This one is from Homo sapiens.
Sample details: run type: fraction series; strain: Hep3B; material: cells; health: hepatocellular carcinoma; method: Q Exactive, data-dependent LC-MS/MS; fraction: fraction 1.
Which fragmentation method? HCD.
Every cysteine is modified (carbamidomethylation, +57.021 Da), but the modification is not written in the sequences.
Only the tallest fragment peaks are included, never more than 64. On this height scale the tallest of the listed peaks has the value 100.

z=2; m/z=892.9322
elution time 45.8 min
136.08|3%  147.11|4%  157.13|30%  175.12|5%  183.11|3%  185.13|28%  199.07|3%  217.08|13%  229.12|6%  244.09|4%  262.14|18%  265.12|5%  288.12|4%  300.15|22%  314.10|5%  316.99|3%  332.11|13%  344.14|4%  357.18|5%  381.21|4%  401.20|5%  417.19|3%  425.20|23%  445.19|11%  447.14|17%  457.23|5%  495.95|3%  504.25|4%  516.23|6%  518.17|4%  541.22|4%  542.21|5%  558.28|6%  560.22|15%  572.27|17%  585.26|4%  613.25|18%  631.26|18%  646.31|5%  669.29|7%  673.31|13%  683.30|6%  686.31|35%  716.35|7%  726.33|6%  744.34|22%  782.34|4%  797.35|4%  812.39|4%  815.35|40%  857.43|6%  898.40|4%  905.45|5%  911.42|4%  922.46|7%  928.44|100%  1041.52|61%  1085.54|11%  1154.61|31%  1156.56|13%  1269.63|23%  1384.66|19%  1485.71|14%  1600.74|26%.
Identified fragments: y_1 +K 147.11, y_2 +D 262.14, y_3 +Y 425.20, y_4 +F 572.27, y_5 +N 686.31, y_6 +E 815.35, y_7 +L 928.44, y_8 +I 1041.52, y_9 +L 1154.61, y_10 +D 1269.63, y_11 +D 1384.66, y_12 +T 1485.71, y_13 +D 1600.74, b_2 +LA 185.13, b_3 +D 300.15, b_4 +T 401.20, b_5 +D 516.23, b_6 +D 631.26, b_7 +L 744.34, b_8 +I 857.43, y_5-17 669.29, y_7-17 911.42, b_6-18 613.25, b_7-18 726.33, a_2 157.13, a_7 716.35, int. DT-18 199.07, int. DT 217.08, int. DL 229.12, int. EN 244.09, int. ADT 288.12, int. DTD-18 314.10, int. DTD 332.11, int. DDL 344.14, int. LEN 357.18, int. TDDL 445.19, int. DTDD 447.14, int. DDLI 457.23, Y immonium 136.08
Matches:
1. LADTDDLILENFYDK 99%
Theoretical neutral mass: 1783.8516 Da
Matched intensity: 83%
Bonds covered: 13 of 14
Protein: Calmegin (CLGN, O14967)
Protein positions: 159-173
Organism: Homo sapiens
Residues the ladder does not order: L1-A2